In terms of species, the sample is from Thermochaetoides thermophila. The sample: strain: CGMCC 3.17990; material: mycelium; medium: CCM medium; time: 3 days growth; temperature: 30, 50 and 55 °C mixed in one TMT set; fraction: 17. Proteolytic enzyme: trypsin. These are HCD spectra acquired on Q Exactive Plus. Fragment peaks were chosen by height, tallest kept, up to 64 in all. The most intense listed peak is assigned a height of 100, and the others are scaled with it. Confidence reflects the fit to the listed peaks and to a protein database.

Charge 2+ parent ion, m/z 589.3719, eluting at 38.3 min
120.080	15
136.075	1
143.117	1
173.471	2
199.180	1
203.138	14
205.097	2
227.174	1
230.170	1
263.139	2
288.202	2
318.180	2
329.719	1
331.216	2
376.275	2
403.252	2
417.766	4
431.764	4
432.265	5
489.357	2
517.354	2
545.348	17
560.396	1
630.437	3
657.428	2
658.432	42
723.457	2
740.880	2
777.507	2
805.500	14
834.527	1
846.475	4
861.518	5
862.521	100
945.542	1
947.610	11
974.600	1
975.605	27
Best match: (tmt)-TTLLFGLLA
Match confidence: confident, 99%
Modified residues: a TMT 6/10/11-plex tag on the N-terminus
Molecular formula: C54[13C]4H97N10[15N]O14
Precursor mass error: -2.4 ppm
Protein: Conserved oligomeric Golgi complex subunit 1 (CTHT_0025570, G0S605)
Position in protein: 832-840
Organism: Chaetomium thermophilum
Order taken from the database: L8-A9
Peak annotations:
120.08: F immonium
199.18: LL-CO internal
203.14: y2
205.10: FG internal
227.17: LL internal
230.17: whole tag
318.18: LFG internal
331.22: b1
432.27: b2
517.35: a3
545.35: b3
630.44: a4
658.43: b4
777.51: a5
805.50: b5
834.53: a6
862.52: b6
947.61: a7
975.61: b7